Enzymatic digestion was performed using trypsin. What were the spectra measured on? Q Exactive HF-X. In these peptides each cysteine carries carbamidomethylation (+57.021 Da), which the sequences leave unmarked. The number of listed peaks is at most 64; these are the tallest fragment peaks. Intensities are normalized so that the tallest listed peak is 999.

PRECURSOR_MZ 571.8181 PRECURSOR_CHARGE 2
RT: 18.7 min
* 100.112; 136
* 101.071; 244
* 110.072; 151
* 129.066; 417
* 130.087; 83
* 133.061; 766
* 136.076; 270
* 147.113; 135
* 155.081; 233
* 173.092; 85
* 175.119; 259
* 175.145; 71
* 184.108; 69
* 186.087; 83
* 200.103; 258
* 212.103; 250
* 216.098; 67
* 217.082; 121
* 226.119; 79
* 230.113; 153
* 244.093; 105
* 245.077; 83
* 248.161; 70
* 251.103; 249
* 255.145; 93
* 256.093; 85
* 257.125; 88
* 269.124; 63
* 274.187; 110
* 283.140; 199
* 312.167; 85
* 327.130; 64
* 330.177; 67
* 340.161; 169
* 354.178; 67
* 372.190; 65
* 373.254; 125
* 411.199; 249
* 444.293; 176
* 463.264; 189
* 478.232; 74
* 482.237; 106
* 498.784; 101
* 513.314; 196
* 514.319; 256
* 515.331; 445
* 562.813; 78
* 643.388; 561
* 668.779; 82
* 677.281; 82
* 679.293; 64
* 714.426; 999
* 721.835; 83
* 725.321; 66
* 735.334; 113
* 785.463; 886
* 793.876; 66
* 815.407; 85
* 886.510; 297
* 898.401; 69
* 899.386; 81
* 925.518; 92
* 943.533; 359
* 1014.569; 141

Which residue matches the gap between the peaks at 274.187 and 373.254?
For a gap of 99.067, the match is valine (V), with residue mass 99.068.

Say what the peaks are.
714.426 -> y7; 785.463 -> y8; 643.388 -> y6; 515.331 -> y5; 129.066 -> b2; 943.533 -> y10; 886.510 -> y9; 175.119 -> y1; 200.103 -> b3; 212.103 -> int(AGT-18); 411.199 -> b6-18; 101.071 -> a2; 155.081 -> int(TA-18); 463.264 -> y10-18^2; 444.293 -> y4; 340.161 -> b5-18; 230.113 -> int(AGT); 1014.569 -> y11; 373.254 -> y3; 274.187 -> y2; 482.237 -> b7-18; 498.784 -> y11-18^2; 925.518 -> y10-18; 257.125 -> b4; 173.092 -> int(TA); 562.813 -> prec-18^2; 372.190 -> int(TAAQ)

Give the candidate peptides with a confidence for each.
1) GAAGTAAQAAVVR [99%]

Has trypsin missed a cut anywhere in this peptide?
It has none.

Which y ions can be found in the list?
y1, y2, y3, y4, y5, y6, y7, y8, y9, y10 and y11.